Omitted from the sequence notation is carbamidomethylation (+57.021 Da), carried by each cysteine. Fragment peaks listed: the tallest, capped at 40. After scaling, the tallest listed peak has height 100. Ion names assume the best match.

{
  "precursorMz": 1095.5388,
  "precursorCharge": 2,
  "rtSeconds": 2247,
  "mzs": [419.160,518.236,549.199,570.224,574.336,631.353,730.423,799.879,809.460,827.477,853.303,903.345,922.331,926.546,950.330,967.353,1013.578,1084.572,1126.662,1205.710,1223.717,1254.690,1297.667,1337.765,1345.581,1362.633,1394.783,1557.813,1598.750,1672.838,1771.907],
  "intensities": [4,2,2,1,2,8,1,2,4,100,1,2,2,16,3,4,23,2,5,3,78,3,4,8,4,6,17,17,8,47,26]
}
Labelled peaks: 574.34 [y6+], 631.35 [y7+], 730.42 [y8+], 827.48 [y9+], 926.55 [y10+], 1013.58 [y11+], 1126.66 [y12+], 1223.72 [y13+], 1337.77 [y14+], 1394.78 [y15+], 1557.81 [y16+], 1672.84 [y17+], 1771.91 [y18+], 419.16 [b4+], 853.30 [b8+], 967.35 [b9+], 809.46 [y9-H2O+], 1205.71 [y13-H2O+], 950.33 [b9-NH3+], 1345.58 [b13-H2O+]
Possible identities: {"GM(ox)DVVDM(diox)GNPLSVPVGGATLGR": "90%"}
Modified residues: oxidation on M2 and dioxidation on M7
Precursor mass error: +7.9 ppm
Taxon: Arabidopsis thaliana
Neutral mass: 2189.063 Da
Order taken from the database: G1-V4, G17-R22

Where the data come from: This sample is of Arabidopsis thaliana origin. Sample details: strain: Col-0; time: 2.5 weeks growth; medium: soil, 16 hour photoperiod. Proteins were cut into peptides with trypsin. The measurements were made on Q Exactive.